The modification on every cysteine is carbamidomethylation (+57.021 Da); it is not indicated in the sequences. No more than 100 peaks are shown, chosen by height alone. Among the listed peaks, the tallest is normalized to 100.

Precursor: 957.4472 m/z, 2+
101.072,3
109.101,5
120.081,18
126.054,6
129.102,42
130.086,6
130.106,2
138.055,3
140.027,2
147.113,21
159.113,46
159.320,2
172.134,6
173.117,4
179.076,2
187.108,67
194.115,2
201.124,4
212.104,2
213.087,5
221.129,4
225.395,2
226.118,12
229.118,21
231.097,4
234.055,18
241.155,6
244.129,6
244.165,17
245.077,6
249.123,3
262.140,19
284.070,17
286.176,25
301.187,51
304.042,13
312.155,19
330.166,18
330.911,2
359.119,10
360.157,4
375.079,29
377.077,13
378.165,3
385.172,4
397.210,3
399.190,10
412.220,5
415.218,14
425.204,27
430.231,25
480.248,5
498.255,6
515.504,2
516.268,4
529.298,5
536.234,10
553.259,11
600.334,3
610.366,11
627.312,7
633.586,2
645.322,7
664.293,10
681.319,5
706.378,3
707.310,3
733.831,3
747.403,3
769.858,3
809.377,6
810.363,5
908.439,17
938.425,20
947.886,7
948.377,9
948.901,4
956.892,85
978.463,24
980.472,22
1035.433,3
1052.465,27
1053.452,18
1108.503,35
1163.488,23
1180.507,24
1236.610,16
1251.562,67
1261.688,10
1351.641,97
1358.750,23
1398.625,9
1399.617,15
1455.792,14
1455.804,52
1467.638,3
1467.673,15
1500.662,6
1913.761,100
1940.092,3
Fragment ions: 147.113 [y1 +K], 262.140 [y2 +D], 425.204 [y3 +Y], 553.259 [y4 +Q], 681.319 [y5 +Q], 809.377 [y6 +Q], 938.425 [y7 +E], 1052.465 [y8 +N], 1251.562 [y10 +AQ], 1398.625 [y11 +F], 187.108 [b2 +SV], 286.176 [b3 +V], 415.218 [b4 +E], 516.268 [b5 +T], 129.102 [y1-H2O], 130.086 [y1-NH3], 244.129 [y2-H2O], 536.234 [y4-NH3], 664.293 [y5-NH3], 1035.433 [y8-NH3], 1163.488 [y9-NH3], 397.210 [b4-H2O], 498.255 [b5-H2O], 645.322 [b6-H2O], 159.113 [a2], 312.155 [int VET-H2O], 330.166 [int VET], 360.157 [int ETF-H2O], 378.165 [int ETF], 101.072 [imm(Q)], 120.081 [imm(F)], 130.106 [y1-H2O isotope], 1399.617 [y11 isotope]
Match: SVVETFAQNEQQQYDK
Estimated confidence: confident, 99%
Runners-up: none found
Chemical formula: C82H124N22O31; Theoretical neutral mass: 1912.8803 Da; Mass error: -0.2 ppm; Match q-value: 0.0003; Measured neutral mass: 1912.880 Da

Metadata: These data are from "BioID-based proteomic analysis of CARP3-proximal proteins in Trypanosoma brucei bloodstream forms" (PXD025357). Organism(s): Trypanosoma brucei. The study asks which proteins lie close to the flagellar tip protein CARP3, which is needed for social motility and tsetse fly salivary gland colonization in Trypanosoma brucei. Conditions of this sample: material: cells; time: bloodstream form. The proteins had been digested by trypsin. The instrument was Q Exactive. These are deconvoluted peaks, so an ion of higher charge, the precursor included, can appear at its 1+ m/z.